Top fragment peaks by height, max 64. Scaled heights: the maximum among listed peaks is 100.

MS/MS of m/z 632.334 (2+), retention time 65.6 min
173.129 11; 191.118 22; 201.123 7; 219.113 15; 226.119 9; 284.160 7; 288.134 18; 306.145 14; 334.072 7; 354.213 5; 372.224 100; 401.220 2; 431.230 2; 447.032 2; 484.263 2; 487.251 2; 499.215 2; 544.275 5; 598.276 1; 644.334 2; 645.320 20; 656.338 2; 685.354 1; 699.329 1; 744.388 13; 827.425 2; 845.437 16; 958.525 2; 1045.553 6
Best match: AFSLTVTGDPGAK
How sure: 0.99
Alternatives: none found
PTMs: none
Formula: C56H90N14O19
Share of listed intensity explained: 87%
Backbone bonds with an ion: 8 of 12
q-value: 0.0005
Neutral mass: 1262.653 Da
Residues the ladder does not order: A1-F2, P10-K13
Interpreted peaks: 191.118 (a2), 201.123 (y2-NH3), 219.113 (b2), 226.119 (PGA internal), 288.134 (b3-H2O), 306.145 (b3), 354.213 (y4-H2O), 372.224 (y4), 401.220 (b4-H2O), 487.251 (y5), 544.275 (y6), 645.320 (y7), 744.388 (y8), 827.425 (y9-H2O), 845.437 (y9), 958.525 (y10), 1045.553 (y11)

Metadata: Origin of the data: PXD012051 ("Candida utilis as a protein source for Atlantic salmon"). Source species: Salmo salar. Conditions of this sample: material: blood plasma. Digested with trypsin. Source instrument: Q Exactive.